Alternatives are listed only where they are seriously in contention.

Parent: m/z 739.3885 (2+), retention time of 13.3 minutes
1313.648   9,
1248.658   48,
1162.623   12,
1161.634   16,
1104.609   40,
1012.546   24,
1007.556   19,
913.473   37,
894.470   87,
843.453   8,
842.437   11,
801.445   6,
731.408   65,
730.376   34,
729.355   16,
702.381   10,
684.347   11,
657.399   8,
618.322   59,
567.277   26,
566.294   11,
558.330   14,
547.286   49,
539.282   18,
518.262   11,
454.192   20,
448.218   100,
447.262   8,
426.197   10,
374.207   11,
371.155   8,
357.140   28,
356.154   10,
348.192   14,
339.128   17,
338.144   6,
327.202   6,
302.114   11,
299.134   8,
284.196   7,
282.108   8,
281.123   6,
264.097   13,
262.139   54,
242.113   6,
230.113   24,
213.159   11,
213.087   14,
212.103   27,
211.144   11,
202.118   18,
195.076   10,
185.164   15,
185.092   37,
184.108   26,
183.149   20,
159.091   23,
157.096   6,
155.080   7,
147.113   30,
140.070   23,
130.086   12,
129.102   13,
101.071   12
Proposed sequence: QTSGPLYLAVWDK
Chance of being right: 0.99
Modifications: none | Calculated monoisotopic mass: 1476.7613 Da | Error: +0.8 ppm | Explained intensity: 79% | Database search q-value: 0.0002 | Measured neutral mass: 1476.762 Da
Peak identities:
101.071 a1
129.102 y1-H2O
130.086 y1-NH3
147.113 y1
155.080 int(GP)
159.091 imm. W
183.149 int(PL-CO)
202.118 a2
211.144 int(PL)
212.103 b2-H2O
213.087 b2-NH3
230.113 b2
242.113 int(SGP)
262.139 y2
284.196 int(LAV)
299.134 b3-H2O
302.114 int(WD)
348.192 int(YLA)
356.154 b4-H2O
357.140 b4-NH3
374.207 int(PLY)
447.262 int(YLAV)
448.218 y3
454.192 b5-NH3
547.286 y4
558.330 int(PLYLA)
566.294 b6-H2O
567.277 b6-NH3
618.322 y5
657.399 int(PLYLAV)
729.355 b7-H2O
730.376 parent-H2O^2
731.408 y6
842.437 b8-H2O
894.470 y7
913.473 b9-H2O
1007.556 y8
1012.546 b10-H2O
1104.609 y9
1161.634 y10
1248.658 y11
1313.648 b12-H2O

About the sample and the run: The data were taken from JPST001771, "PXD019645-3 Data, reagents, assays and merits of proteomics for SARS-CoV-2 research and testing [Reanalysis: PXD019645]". The sample: material: cells. Digest: trypsin. Instrument for these spectra: Orbitrap Fusion Lumos.